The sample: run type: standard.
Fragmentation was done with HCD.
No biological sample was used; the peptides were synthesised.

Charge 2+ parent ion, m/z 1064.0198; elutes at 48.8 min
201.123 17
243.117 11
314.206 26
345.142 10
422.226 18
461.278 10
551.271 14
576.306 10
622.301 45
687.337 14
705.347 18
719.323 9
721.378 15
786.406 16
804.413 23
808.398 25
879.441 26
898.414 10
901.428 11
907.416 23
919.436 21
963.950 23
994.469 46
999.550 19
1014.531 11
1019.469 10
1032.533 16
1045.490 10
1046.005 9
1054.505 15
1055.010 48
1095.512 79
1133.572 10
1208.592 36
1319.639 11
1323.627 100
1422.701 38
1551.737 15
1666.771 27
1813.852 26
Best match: SIIFDEVDLTDASVAESSTK
Certainty: high, 99%
Other contenders: nothing close
PTMs: none; Chemical formula: C91H147N21O37; Monoisotopic mass: 2126.0267 Da; Mass error: -0.8 ppm; Matched intensity: 90%; Bond coverage: 15 of 19; Residues the ladder does not order: S1-I2, S17-K20
Assignments:
201.123 17 b2
243.117 11 n/a
314.206 26 b3
345.142 10 n/a
422.226 18 y4
461.278 10 b4
551.271 14 y5
576.306 10 b5
622.301 45 y6
687.337 14 b6-18
705.347 18 b6
719.323 9 n/a
721.378 15 y7
786.406 16 b7-18
804.413 23 b7
808.398 25 y8
879.441 26 y9
898.414 10 y17-18^2+
901.428 11 b8-18
907.416 23 y17^2+
919.436 21 b8
963.950 23 y18^2+
994.469 46 y10
999.550 19 n/a
1014.531 11 b9-18
1019.469 10 n/a
1032.533 16 b9
1045.490 10 n/a
1046.005 9 n/a
1054.505 15 n/a
1055.010 48 precursor-18^2+
1095.512 79 y11
1133.572 10 b10
1208.592 36 y12
1319.639 11 b12
1323.627 100 y13
1422.701 38 y14
1551.737 15 y15
1666.771 27 y16
1813.852 26 y17